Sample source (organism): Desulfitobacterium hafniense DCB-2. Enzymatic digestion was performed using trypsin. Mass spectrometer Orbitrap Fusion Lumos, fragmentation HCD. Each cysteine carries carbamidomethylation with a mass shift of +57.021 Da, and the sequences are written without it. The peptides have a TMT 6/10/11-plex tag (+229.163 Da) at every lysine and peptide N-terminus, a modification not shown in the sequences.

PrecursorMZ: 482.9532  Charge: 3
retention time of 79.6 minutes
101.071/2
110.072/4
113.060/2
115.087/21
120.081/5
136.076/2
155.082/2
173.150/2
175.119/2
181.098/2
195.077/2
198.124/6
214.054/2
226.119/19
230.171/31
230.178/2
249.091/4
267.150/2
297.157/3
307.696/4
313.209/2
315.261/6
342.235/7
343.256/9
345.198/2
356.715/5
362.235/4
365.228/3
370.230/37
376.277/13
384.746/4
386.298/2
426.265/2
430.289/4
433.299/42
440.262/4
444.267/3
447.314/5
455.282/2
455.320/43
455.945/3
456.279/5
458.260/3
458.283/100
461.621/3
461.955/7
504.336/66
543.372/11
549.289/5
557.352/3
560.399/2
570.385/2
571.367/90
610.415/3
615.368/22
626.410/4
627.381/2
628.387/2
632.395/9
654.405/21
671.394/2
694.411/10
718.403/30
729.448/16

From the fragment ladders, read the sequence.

A neutral mass of 1445.838 Da follows from the precursor at m/z 482.9532 with charge 3+.

y series read C-terminus first; origin at water plus a proton (19.018):
y1 376.277: +357.259 = K(+229.16)
y2 433.299: +57.022 = G
y3 504.336: +71.037 = A
y4 632.395: +128.059 = Q
y5 729.448: +97.053 = P
Taking the last y ion from MH+ leaves 717.40 = residues not identified by this step

b fragments, read from the N-terminus, starting with one proton (1.007):
b1 343.256: +342.249 = L/I with the terminal +229.16
b2 458.283: +115.027 = D
b3 571.367: +113.084 = L/I
b4 718.403: +147.036 = M(+15.99)

Record: peptide IDLM(ox)PQAGK, matched; mass 1445.832 Da, calculated. Telling L from I takes more than these masses.

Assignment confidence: high, 99%
Assignments: 101.07 (Imm-Q), 198.12 (internal PQ-CO), 226.12 (internal PQ), 230.17 (whole tag), 297.16 (internal PQA), 315.26 (a1), 343.26 (b1), 356.72 (y5-NH3^2), 365.23 (y5^2), 376.28 (y1), 430.29 (a2), 433.30 (y2), 458.28 (b2), 461.62 (p-CH4SO^3), 504.34 (y3), 543.37 (a3), 571.37 (b3), 615.37 (y4-NH3), 632.40 (y4), 654.41 (b4-CH4SO), 718.40 (b4), 729.45 (y5)